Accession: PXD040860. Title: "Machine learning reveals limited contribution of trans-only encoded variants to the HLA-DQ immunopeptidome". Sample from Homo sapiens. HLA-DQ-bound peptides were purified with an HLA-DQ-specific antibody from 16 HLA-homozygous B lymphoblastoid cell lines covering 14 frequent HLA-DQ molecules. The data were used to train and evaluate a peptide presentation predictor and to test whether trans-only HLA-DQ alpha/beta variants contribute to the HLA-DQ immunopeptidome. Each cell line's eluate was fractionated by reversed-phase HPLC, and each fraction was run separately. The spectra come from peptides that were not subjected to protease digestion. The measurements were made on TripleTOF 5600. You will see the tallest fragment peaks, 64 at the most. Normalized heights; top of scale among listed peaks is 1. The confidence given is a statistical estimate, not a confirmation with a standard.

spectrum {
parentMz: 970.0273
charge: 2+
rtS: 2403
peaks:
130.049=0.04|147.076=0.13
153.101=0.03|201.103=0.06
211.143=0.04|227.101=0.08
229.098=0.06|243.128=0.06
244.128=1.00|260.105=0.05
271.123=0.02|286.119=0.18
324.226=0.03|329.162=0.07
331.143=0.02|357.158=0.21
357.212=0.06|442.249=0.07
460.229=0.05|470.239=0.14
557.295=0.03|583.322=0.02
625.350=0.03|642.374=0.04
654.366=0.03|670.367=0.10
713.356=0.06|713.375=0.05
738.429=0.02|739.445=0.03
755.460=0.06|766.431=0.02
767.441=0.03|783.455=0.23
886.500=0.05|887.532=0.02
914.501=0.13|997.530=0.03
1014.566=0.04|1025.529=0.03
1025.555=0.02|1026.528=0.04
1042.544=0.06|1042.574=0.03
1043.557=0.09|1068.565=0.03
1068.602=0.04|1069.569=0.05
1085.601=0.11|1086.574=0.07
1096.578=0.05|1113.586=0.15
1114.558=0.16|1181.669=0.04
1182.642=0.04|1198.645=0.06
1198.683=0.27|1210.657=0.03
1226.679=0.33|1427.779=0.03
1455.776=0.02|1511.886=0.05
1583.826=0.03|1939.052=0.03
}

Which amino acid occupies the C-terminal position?
Glutamine, written Q.

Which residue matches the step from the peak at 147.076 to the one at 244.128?
Observed difference: 97.052. Matching residue: proline (P). Residue mass: 97.053.

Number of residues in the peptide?
Peptide length = 18 residues.

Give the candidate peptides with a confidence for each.
RMATPLLMQALPMGALPQ
Confidence: confident

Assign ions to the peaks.
147.076  y1
244.128  y2
357.212  y3
713.356  y7
1025.555  y10
460.229  b4
557.295  b5
670.367  b6
783.455  b7
914.501  b8
1042.544  b9
1113.586  b10
1226.679  b11
130.049  y1-NH3
227.101  y2-NH3
271.123  b2-NH3
766.431  b7-NH3
1025.529  b9-NH3
1096.578  b10-NH3
642.374  a6
755.460  a7
886.500  a8
1014.566  a9
1085.601  a10
1198.683  a11
201.103  internal PM-CO
211.143  internal PL
229.098  internal PM
260.105  internal MQ
286.119  internal PMG
324.226  internal PLL
331.143  internal MQA
357.158  internal PMGA
470.239  internal PMGAL
583.322  internal PLLMQ
654.366  internal PLLMQA
1026.528  b9-NH3 M+1

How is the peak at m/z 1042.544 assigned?
m/z 1042.544 is labelled b9, which refers to the first 9 residues (RMATPLLMQ), charge 1+.

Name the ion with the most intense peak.
Ion: y2. m/z: 244.128. Corresponds to the last 2 residues (PQ), charge 1+.

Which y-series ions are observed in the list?
y1, y2, y3, y7 and y10.

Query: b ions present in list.
b4, b5, b6, b7, b8, b9, b10 and b11.